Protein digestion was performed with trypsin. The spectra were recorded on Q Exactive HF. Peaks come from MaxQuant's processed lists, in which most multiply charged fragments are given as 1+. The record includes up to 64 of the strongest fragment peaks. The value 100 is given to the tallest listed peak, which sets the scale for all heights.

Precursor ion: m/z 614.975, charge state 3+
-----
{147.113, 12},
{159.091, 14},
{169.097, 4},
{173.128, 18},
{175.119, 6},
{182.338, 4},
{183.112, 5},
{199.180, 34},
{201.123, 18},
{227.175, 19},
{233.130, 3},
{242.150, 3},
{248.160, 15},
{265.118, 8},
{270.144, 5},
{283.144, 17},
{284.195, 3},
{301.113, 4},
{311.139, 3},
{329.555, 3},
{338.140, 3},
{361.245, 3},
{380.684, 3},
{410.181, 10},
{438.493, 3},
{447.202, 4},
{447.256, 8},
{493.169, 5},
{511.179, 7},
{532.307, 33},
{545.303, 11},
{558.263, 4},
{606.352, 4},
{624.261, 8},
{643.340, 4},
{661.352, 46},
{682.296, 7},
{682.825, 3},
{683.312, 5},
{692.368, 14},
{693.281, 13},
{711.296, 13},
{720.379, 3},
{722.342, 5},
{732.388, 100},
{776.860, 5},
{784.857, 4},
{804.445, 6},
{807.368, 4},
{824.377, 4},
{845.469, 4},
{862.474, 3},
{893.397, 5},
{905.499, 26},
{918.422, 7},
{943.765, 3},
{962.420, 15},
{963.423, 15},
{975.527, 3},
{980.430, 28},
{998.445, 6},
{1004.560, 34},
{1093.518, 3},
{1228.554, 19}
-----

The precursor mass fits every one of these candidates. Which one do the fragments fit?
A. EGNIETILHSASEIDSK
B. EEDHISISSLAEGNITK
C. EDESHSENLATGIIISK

Option B, EEDHISISSLAEGNITK.

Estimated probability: 99%
Annotation:
y7: 732.388
y6: 661.352
y5: 532.307
b9-H2O: 980.430
internal IS-CO: 173.128
internal IS: 201.123
y2: 248.160
b6-H2O: 693.281
b6: 711.296
y1: 147.113
b5: 624.261
b4: 511.179
b9: 998.445
internal IS-H2O: 183.112
b8-H2O: 893.397
b4-H2O: 493.169
b8-H2O 2+: 447.202
y8: 845.469
b7: 824.377
y6-H2O: 643.340
internal EGN: 301.113
y3: 361.245
b10-H2O: 1093.518